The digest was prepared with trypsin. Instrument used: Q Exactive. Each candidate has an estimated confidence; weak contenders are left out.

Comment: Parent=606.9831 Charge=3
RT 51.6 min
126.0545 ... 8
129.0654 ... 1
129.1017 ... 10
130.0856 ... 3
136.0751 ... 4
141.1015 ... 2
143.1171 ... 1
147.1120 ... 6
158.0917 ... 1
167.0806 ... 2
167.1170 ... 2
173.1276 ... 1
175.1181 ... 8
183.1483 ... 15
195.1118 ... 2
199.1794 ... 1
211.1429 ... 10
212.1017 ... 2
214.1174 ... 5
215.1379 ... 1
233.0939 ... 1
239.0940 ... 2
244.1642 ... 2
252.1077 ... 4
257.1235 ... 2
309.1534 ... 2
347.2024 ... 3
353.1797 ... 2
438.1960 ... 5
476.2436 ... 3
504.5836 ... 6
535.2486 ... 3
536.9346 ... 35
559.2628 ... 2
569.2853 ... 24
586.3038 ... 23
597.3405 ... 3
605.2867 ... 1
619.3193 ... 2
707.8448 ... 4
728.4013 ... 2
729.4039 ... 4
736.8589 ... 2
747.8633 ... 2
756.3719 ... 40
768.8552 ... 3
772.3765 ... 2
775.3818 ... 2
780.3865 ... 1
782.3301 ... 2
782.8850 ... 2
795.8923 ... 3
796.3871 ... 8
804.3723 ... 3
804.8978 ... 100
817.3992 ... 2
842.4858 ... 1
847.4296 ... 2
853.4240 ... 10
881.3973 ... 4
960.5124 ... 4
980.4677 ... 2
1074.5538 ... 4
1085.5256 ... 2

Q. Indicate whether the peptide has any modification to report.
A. No reportable modification.

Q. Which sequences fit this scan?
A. IPPPNEPREAIEETAR (0.99)

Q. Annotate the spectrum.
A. y14++ (804.8978), y13++ (756.3719), y14+++ (536.9346), y15+++ (569.2853), y10++ (586.3038), a2 (183.1483), y15++ (853.4240), b2 (211.1429), y1 (175.1181), y14-NH3++ (796.3871), y13+++ (504.5836), int PPNE (438.1960), y12++ (707.8448), y9 (1074.5538), y4 (476.2436), y3 (347.2024), y14-H2O++ (795.8923), int PPPNE (535.2486), int PP (195.1118), int PN (212.1017), y7-NH3 (772.3765), y13-NH3++ (747.8633), int PPN (309.1534), int PP-CO (167.1170), y5 (605.2867), y1-NH3 (158.0917)